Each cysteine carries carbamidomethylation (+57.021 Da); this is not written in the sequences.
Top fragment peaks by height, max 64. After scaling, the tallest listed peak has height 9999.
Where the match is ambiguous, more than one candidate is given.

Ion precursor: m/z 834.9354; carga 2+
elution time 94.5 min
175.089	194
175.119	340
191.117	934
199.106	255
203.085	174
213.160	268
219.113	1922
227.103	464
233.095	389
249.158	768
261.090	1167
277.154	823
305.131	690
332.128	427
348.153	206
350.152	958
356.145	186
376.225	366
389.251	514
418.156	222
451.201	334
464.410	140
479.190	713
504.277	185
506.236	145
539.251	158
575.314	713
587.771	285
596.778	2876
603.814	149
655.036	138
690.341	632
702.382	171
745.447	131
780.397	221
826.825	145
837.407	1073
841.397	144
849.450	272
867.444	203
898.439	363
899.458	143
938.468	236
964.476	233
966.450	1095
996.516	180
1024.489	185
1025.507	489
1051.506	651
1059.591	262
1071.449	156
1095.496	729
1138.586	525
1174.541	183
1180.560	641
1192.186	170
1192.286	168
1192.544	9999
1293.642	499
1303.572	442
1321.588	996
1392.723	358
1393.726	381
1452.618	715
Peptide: YIVLESDFTNNVVR
Posterior probability: 0.90
Modified residues: none; Molecular formula: C75H117N19O24; Theoretical neutral mass: 1667.8519 Da; Mass error: +2.6 ppm; Share of listed intensity explained: 14%; Backbone bonds with an ion: 8 of 13; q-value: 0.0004; Residues the ladder does not order: Y1-I2, T9-V13
Peaks accounted for:
175.089	194 [none]
175.119	340 [y1]
191.117	934 [none]
199.106	255 [none]
203.085	174 [none]
213.160	268 [none]
219.113	1922 [none]
227.103	464 [none]
233.095	389 [none]
249.158	768 [a2]
261.090	1167 [none]
277.154	823 [b2]
305.131	690 [none]
332.128	427 [none]
348.153	206 [none]
350.152	958 [none]
356.145	186 [none]
376.225	366 [b3]
389.251	514 [none]
418.156	222 [none]
451.201	334 [none]
464.410	140 [none]
479.190	713 [none]
504.277	185 [none]
506.236	145 [none]
539.251	158 [none]
575.314	713 [none]
587.771	285 [none]
596.778	2876 [none]
603.814	149 [none]
655.036	138 [none]
690.341	632 [none]
702.382	171 [y6]
745.447	131 [none]
780.397	221 [none]
826.825	145 [none]
837.407	1073 [none]
841.397	144 [none]
849.450	272 [y7]
867.444	203 [none]
898.439	363 [none]
899.458	143 [none]
938.468	236 [none]
964.476	233 [y8]
966.450	1095 [none]
996.516	180 [none]
1024.489	185 [none]
1025.507	489 [none]
1051.506	651 [y9]
1059.591	262 [none]
1071.449	156 [none]
1095.496	729 [none]
1138.586	525 [none]
1174.541	183 [none]
1180.560	641 [y10]
1192.186	170 [none]
1192.286	168 [none]
1192.544	9999 [none]
1293.642	499 [y11]
1303.572	442 [none]
1321.588	996 [none]
1392.723	358 [y12]
1393.726	381 [y12 13C]
1452.618	715 [none]
Likely also present: FAMEPEEFDADTLR, 2+, precursor 835.87. Ions: b2 at 219.11; b3 at 350.15; y3 at 389.25; y4 at 504.28; y5 at 575.31; y6 at 690.34; y7 at 837.41; y8 at 966.45; y9 at 1095.50; y10 at 1192.54; y11 at 1321.59

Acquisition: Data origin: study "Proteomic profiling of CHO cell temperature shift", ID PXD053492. This sample is of Cricetulus griseus origin. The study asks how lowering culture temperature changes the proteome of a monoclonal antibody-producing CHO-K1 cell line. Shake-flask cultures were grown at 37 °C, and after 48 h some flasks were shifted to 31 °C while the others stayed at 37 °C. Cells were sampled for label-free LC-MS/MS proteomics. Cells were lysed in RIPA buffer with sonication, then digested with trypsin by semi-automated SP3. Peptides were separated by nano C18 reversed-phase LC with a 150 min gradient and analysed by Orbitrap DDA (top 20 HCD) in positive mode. Recorded for this sample: strain: CHO-K1 (monoclonal antibody producing); material: cells; medium: SFM-II; treatment: 37 °C (no shift). Proteolysis: trypsin. Which instrument and fragmentation? Orbitrap Eclipse and HCD.